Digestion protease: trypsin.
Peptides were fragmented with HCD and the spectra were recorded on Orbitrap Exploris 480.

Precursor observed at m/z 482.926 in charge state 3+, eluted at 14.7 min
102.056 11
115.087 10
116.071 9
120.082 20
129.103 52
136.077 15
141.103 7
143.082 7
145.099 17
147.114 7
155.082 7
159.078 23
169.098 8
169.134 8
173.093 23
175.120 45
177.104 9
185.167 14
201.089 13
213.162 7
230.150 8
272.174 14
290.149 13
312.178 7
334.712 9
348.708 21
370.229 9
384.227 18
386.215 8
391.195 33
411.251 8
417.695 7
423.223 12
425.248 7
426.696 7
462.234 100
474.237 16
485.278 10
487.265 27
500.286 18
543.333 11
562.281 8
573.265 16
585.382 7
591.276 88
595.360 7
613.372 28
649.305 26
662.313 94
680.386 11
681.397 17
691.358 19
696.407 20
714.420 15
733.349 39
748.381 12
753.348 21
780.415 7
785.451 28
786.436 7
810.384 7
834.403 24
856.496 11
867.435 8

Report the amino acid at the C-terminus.
Arginine [R].

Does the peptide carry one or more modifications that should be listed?
The answer is no.

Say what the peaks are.
175.120 (y1) | 290.149 (y2) | 391.195 (y3) | 462.234 (y4) | 591.276 (y5) | 662.313 (y6) | 733.349 (y7) | 834.403 (y8) | 417.695 (y8 2+) | 474.237 (y9 2+) | 230.150 (b2) | 500.286 (b6) | 613.372 (b7) | 714.420 (b8) | 785.451 (b9) | 856.496 (b10) | 573.265 (y5-H2O) | 425.248 (b5-H2O) | 595.360 (b7-H2O) | 696.407 (b8-H2O) | 348.708 (b8-H2O 2+) | 384.227 (b9-H2O 2+) | 115.087 (int. AA-CO) | 143.082 (int. AA) | 145.099 (int. TA-CO) | 155.082 (int. TA-H2O) | 173.093 (int. TA) | 201.089 (int. AE) | 102.056 (immonium E)

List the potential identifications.
TKGVGGITAAEATDR
Conf.: 0.98